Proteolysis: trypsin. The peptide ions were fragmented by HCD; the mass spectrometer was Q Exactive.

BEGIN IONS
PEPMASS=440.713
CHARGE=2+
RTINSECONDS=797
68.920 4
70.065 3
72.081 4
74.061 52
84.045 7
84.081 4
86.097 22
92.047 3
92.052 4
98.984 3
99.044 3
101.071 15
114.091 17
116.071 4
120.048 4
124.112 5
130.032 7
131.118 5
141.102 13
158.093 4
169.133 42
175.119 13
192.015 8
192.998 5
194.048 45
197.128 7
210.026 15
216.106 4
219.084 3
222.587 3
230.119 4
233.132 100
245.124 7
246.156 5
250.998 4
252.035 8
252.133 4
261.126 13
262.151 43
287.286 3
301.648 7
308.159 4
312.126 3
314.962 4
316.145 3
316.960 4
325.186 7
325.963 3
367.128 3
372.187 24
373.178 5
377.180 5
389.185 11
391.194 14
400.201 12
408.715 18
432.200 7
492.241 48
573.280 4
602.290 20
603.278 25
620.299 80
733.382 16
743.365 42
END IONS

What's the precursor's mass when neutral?
The calculation (m/z − 1.00728) × 2 returns 879.411 Da.

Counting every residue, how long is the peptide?
Residue count: 7.

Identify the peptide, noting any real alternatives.
M[+15.9949]LQTESR
Probability correct: 99%

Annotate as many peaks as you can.
74.061 -> T immonium, 84.045 -> E-H2O immonium, 86.097 -> L/I immonium, 101.071 -> Q immonium, 120.048 -> a1, 158.093 -> y1-NH3, 175.119 -> y1, 197.128 -> b2-CH4SO, 233.132 -> a2, 245.124 -> y2-NH3, 261.126 -> b2, 262.151 -> y2, 301.648 -> y5-H2O++, 325.186 -> b3-CH4SO, 373.178 -> y3-H2O, 389.185 -> b3, 391.194 -> y3, 408.715 -> prec-CH4SO++, 432.200 -> prec-NH3++, 492.241 -> y4, 602.290 -> y5-H2O, 603.278 -> y5-NH3, 620.299 -> y5, 733.382 -> y6

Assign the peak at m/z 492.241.
m/z 492.241 is due to y4, that is, the last 4 residues (TESR), charge 1+.